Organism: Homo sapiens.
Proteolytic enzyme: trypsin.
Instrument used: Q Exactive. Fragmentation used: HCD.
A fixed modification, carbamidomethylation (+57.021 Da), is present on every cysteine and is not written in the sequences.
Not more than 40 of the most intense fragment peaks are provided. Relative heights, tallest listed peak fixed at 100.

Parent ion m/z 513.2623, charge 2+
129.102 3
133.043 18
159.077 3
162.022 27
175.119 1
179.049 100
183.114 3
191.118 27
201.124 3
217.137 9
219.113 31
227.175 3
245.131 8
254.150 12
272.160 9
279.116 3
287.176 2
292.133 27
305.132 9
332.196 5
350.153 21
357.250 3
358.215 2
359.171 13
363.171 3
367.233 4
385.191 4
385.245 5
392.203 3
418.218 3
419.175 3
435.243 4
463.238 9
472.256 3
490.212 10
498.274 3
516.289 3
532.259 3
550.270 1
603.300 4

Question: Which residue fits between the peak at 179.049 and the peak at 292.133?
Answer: Spacing 113.084 -> leucine or isoleucine (L/I), residue mass 113.084.

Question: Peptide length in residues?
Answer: Peptide length = 9 residues.

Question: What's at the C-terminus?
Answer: Residue: cysteine (C).

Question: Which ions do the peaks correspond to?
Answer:
179.049	y1 +C
292.133	y2 +L
363.171	y3 +A
219.113	b2 +AF
350.153	b3 +M
463.238	b4 +I
191.118	a2
435.243	a4
159.077	internal SA
183.114	internal LS-H2O
201.124	internal LS
217.137	internal MI-CO
227.175	internal IL
245.131	internal MI
254.150	internal LSA-H2O
272.160	internal LSA
279.116	internal FM
358.215	internal MIL
385.245	internal ILSA
392.203	internal FMI
133.043	immonium C(cam)

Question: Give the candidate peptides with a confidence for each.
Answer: AFMILSALC [strong, 95%]

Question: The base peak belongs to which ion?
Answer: m/z 179.049 represents y1, namely the last residue (C), charge 1+.

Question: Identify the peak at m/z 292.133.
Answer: m/z 292.133: y2, the last 2 residues (LC), charge 1+.

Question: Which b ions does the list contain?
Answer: b2, b3 and b4.

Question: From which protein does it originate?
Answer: Lens fiber membrane intrinsic protein (LIM2, P55344), residues 66 to 74.